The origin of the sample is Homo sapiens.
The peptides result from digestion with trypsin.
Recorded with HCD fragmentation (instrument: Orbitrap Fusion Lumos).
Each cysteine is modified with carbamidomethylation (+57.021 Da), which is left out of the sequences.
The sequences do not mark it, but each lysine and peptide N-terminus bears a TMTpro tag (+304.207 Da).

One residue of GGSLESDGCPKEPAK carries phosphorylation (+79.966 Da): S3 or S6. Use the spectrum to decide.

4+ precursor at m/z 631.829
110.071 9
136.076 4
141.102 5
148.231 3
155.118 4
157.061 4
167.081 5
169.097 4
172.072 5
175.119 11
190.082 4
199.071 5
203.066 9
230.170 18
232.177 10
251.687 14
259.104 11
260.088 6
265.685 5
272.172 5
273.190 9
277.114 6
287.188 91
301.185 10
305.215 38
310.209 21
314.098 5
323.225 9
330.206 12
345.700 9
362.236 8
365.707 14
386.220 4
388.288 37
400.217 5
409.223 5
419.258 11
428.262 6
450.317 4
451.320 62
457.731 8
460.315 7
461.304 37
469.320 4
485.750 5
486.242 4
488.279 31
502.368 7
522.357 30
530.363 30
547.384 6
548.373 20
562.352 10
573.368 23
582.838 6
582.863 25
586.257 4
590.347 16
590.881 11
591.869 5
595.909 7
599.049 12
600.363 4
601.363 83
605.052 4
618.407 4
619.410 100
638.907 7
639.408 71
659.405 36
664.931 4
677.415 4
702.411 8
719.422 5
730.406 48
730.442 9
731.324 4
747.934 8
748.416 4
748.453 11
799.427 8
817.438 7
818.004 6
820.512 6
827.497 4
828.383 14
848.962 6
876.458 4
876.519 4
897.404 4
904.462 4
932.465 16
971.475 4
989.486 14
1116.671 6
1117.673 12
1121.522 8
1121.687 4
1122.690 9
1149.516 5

A modification at S3 accounts for b3 at 586.257, b5 at 828.383 and y10(2+) at 848.962, whereas one at S6 does not. Site = S3; peptide = GGS[+79.9663]LESDGCPKEPAK.

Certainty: firm, 99%
Annotated peaks: int(PA-CO) at 141.10, int(PA) at 169.10, int(SD) at 203.07, int(SDG) at 260.09, whole tag at 305.22, y3(2+) at 310.21, b1 at 362.24, b2 at 419.26, y1 at 451.32, b3-H3PO4 at 488.28, int(PK-CO) at 502.37, y2 at 522.36, int(PK) at 530.36, int(KE) at 562.35, b3 at 586.26, y5(2+) at 590.88, b4-H3PO4 at 601.36, y3 at 619.41, y6(2+) at 639.41, int(PKE) at 659.41, y7(2+) at 719.42, b5-H3PO4 at 730.41, y4-H2O at 730.44, y8(2+) at 747.93, y4 at 748.45, b6-H3PO4 at 817.44, int(PKEPA) at 827.50, b5 at 828.38, y10(2+) at 848.96, b6-H2O at 897.40, b12-H3PO4(2+) at 904.46, b7-H3PO4 at 932.47, b8-H3PO4 at 989.49, b9-H3PO4 at 1149.52